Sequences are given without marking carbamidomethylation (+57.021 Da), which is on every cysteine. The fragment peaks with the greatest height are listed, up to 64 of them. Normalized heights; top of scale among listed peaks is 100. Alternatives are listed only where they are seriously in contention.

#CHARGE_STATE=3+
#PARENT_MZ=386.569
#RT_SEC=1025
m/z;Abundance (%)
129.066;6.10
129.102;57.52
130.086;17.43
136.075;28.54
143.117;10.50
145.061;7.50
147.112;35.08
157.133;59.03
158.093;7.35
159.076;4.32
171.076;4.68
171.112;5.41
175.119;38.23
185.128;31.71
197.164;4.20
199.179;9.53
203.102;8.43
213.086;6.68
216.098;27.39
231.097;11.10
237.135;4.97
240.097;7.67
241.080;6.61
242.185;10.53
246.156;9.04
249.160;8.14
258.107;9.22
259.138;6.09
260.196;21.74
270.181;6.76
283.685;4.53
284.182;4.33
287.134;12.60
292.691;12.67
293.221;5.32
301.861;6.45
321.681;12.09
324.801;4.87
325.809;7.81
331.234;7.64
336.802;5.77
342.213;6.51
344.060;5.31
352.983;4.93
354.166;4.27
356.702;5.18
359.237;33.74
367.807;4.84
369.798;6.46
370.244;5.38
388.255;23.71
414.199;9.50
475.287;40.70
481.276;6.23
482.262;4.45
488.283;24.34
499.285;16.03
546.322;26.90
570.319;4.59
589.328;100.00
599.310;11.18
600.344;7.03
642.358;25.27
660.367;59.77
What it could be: {"LKQELASGALK": 0.99}
Modifications: none
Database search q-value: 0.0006
Measured neutral mass: 1156.685 Da
Peak annotations: 147.112 (y(1)), 260.196 (y(2)), 331.234 (y(3)), 388.255 (y(4)), 475.287 (y(5)), 546.322 (y(6)), 242.185 (b(2)), 370.244 (b(3)), 499.285 (b(4)), 129.102 (y(1)-H2O), 130.086 (y(1)-NH3), 481.276 (b(4)-H2O), 482.262 (b(4)-NH3), 216.098 (int ASG), 287.134 (int ASGA)

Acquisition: The proteins had been digested by trypsin. For these measurements the instrument was Q Exactive and fragmentation was done by HCD.